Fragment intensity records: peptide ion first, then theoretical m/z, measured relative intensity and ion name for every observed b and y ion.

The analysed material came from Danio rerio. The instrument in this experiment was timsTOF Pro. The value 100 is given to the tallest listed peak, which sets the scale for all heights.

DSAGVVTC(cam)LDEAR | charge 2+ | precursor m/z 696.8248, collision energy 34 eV
1119.55   6 <y10> / 1062.52   15 <y9> / 963.46   94 <y8> / 903.42   13 <b9> / 864.39   45 <y7>
763.34   46 <y6> / 630.31   15 <b7> / 603.31   6 <y5> / 529.26   37 <b6> / 490.23   6 <y4>
430.19   37 <b5> / 375.20   29 <y3> / 331.12   100 <b4> / 274.10   26 <b3> / 246.16   19 <y2>
203.07   14 <b2>

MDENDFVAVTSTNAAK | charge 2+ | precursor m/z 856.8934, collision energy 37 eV
1223.63   30 <y12> / 1209.51   10 <b11> / 1108.60   35 <y11> / 1021.43   28 <b9> / 961.53   40 <y10>
922.36   34 <b8> / 862.46   52 <y9> / 851.32   37 <b7> / 791.43   37 <y8> / 752.26   16 <b6>
692.36   100 <y7> / 605.19   38 <b5> / 591.31   72 <y6> / 504.28   45 <y5> / 490.16   22 <b4>
376.12   15 <b3> / 247.07   52 <b2>

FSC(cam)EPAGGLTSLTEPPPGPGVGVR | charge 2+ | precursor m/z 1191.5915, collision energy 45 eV
1450.65   16 <b14> / 1362.74   7 <y14> / 1321.61   20 <b13> / 1220.56   30 <b12> / 1162.62   40 <y12>
1107.48   15 <b11> / 1061.57   25 <y11> / 1020.45   30 <b10> / 932.53   100 <y10> / 919.40   7 <b9>
835.48   43 <y9> / 806.31   9 <b8> / 749.29   14 <b7> / 738.43   46 <y8> / 692.27   30 <b6>
641.37   44 <y7> / 621.23   25 <b5> / 584.35   30 <y6> / 524.18   33 <b4> / 487.30   17 <y5>
430.28   19 <y4> / 331.21   32 <y3>

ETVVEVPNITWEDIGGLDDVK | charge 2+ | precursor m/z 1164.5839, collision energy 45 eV
1671.82   10 <y15> / 1268.65   20 <b11> / 1246.59   12 <y11> / 1082.57   11 <b10> / 1060.52   37 <y10>
981.53   40 <b9> / 931.47   40 <y9> / 816.45   14 <y8> / 703.36   10 <y7> / 657.35   44 <b6>
646.34   12 <y6> / 589.32   36 <y5> / 558.28   65 <b5> / 476.24   100 <y4> / 429.23   53 <b4>
361.21   24 <y3> / 330.17   46 <b3> / 246.18   11 <y2>

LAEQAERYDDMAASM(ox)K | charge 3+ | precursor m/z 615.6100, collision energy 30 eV
1076.50   20 <b9> / 961.47   9 <b8> / 884.35   42 <y8> / 866.37   23 <y15^2> / 830.85   100 <y14^2>
769.32   8 <y7> / 766.33   41 <y13^2> / 702.30   22 <y12^2> / 666.78   40 <y11^2> / 654.29   26 <y6>
642.31   8 <b6> / 602.26   54 <y10^2> / 596.27   28 <b10^2> / 524.21   12 <y9^2> / 523.25   36 <y5>
513.27   22 <b5> / 481.24   53 <b8^2> / 452.22   16 <y4> / 442.23   17 <b4> / 381.18   16 <y3>
314.17   19 <b3> / 294.15   42 <y2>

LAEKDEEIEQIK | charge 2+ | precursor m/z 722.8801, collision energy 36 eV
1298.65   10 <b11> / 1185.56   45 <b10> / 1131.59   14 <y9> / 1057.50   20 <b9> / 1003.49   9 <y8>
928.46   50 <b8> / 888.47   41 <y7> / 815.38   23 <b7> / 759.42   9 <y6> / 686.34   50 <b6>
630.38   100 <y5> / 557.29   76 <b5> / 517.30   45 <y4> / 442.27   10 <b4> / 388.26   90 <y3>
314.17   38 <b3> / 260.20   24 <y2>

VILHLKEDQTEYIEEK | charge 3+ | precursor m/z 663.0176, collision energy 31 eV
1283.56   10 <y10> / 1154.52   9 <y9> / 948.55   30 <b8> / 944.49   18 <y15^2> / 920.97   53 <b15^2>
911.44   41 <y7> / 887.95   9 <y14^2> / 831.40   55 <y13^2> / 810.39   53 <y6> / 762.88   79 <y12^2>
735.39   57 <b12^2> / 706.33   23 <y11^2> / 704.48   11 <b6> / 681.35   86 <y5> / 653.85   41 <b11^2>
642.29   43 <y10^2> / 589.33   10 <b10^2> / 576.39   9 <b5> / 520.25   20 <y8^2> / 518.28   44 <y4>
463.30   9 <b4> / 405.20   40 <y3> / 276.16   100 <y2>

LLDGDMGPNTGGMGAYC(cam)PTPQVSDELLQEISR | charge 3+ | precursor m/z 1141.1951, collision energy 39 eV
1550.66   12 <b16> / 1389.15   26 <y26^2> / 1316.56   100 <b14> / 1259.54   59 <b13> / 1255.09   57 <y23^2>
1204.56   31 <y22^2> / 1189.61   43 <y10> / 1176.05   31 <y21^2> / 1147.54   49 <y20^2> / 1128.50   14 <b12>
1102.57   74 <y9> / 1082.02   62 <y19^2> / 1053.51   76 <y18^2> / 1017.99   18 <y17^2> / 1014.46   31 <b10>
987.55   77 <y8> / 936.46   39 <y16^2> / 913.41   57 <b9> / 858.50   16 <y7> / 856.45   58 <y15^2>
757.40   15 <y13^2> / 745.42   28 <y6> / 702.31   36 <b7> / 645.29   54 <b6> / 632.34   55 <y5>
514.25   89 <b5> / 504.28   74 <y4> / 375.24   47 <y3> / 342.20   86 <b3> / 262.15   65 <y2>

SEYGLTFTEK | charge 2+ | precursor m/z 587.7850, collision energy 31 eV
1087.53   25 <y9> / 958.49   57 <y8> / 795.42   100 <y7> / 738.40   22 <y6> / 625.32   49 <y5>
550.25   42 <b5> / 524.27   25 <y4> / 437.17   23 <b4> / 380.15   25 <b3> / 377.20   61 <y3>
276.16   34 <y2>

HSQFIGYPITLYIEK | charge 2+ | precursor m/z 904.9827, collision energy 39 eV
1456.81   28 <y12> / 1420.73   38 <b12> / 1257.66   8 <b11> / 1196.66   28 <y10> / 1144.58   8 <b10>
1043.53   8 <b9> / 976.57   29 <y8> / 930.45   41 <b8> / 833.39   62 <b7> / 766.43   41 <y6>
670.33   30 <b6> / 665.39   30 <y5> / 613.31   67 <b5> / 552.30   25 <y4> / 500.23   56 <b4>
389.24   100 <y3> / 353.16   55 <b3> / 276.16   52 <y2> / 225.10   62 <b2>

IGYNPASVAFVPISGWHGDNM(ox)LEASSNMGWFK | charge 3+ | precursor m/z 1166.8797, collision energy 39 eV
1349.11   63 <y24^2> / 1313.60   17 <y23^2> / 1240.06   100 <y22^2> / 1190.53   68 <y21^2> / 1172.06   83 <b22^2>
1142.00   55 <y20^2> / 1119.58   58 <b11> / 1041.94   15 <y18^2> / 1020.51   43 <b10> / 984.98   43 <b19^2>
898.96   43 <b17^2> / 873.45   40 <b9> / 802.41   40 <b8> / 703.34   78 <b7> / 616.31   58 <b6>
545.27   30 <b5> / 448.22   95 <b4> / 334.18   67 <b3> / 294.18   42 <y2>

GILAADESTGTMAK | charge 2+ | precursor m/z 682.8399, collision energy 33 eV
1194.57   19 <y12> / 1081.48   43 <y11> / 1016.49   21 <b11> / 1010.45   34 <y10> / 939.41   52 <y9>
824.38   45 <y8> / 757.37   19 <b8> / 695.34   11 <y7> / 608.31   31 <y6> / 541.30   35 <b6>
507.26   51 <y5> / 450.24   43 <y4> / 426.27   67 <b5> / 355.23   100 <b4> / 349.19   44 <y3>
284.20   31 <b3> / 218.15   41 <y2>

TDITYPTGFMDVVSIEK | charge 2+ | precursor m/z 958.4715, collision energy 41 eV
1485.73   9 <y13> / 1322.67   29 <y12> / 1225.61   17 <y11> / 1127.51   8 <b10> / 1124.57   33 <y10>
1067.54   28 <y9> / 996.47   36 <b9> / 920.48   19 <y8> / 849.40   33 <b8> / 792.38   17 <b7>
789.44   16 <y7> / 691.33   37 <b6> / 674.41   48 <y6> / 594.28   100 <b5> / 575.34   33 <y5>
476.27   53 <y4> / 431.21   74 <b4> / 389.24   23 <y3> / 330.17   27 <b3> / 217.08   7 <b2>

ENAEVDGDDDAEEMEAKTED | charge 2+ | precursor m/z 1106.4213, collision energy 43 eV
1267.50   53 <y11> / 1152.47   10 <y10> / 1081.44   43 <y9> / 952.39   28 <y8> / 830.32   11 <b8>
823.35   22 <y7> / 692.31   51 <y6> / 658.27   13 <b6> / 563.27   46 <y5> / 543.24   52 <b5>
492.23   100 <y4> / 444.17   37 <b4> / 364.14   14 <y3> / 315.13   15 <b3> / 244.09   10 <b2>